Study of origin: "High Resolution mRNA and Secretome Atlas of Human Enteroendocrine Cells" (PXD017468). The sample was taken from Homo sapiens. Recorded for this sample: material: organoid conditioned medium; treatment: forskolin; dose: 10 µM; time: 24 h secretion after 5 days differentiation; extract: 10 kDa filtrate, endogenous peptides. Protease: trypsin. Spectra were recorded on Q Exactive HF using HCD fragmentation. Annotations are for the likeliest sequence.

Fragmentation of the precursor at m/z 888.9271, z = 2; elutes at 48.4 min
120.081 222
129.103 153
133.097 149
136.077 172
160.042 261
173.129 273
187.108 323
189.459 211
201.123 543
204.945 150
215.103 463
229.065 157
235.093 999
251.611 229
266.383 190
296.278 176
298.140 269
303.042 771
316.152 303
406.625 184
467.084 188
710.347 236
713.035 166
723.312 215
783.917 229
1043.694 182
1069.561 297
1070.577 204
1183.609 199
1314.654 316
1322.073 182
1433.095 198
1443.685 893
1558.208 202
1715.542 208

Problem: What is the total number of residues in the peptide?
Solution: Length: 15 residues.

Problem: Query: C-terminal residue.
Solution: It is aspartate (D).

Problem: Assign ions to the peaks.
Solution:
y2 +TD	235.093
b2 +DV	215.103
b3 +T	316.152
b9	1069.561
b10 +N	1183.609
b11 +M	1314.654
b12 +E	1443.685
b3-H2O	298.140
a2	187.108
int. VT-CO	173.129
int. VT	201.123

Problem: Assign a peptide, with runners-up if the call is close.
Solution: DVTLENRLQNMEVTD
ID confidence: 0.99
Next best: n/a

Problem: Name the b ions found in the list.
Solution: b2, b3, b9, b10, b11 and b12.

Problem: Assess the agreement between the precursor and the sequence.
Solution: Calculation gives m/z 888.9253, hence an error of +2.1 ppm.

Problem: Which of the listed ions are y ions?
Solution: y2.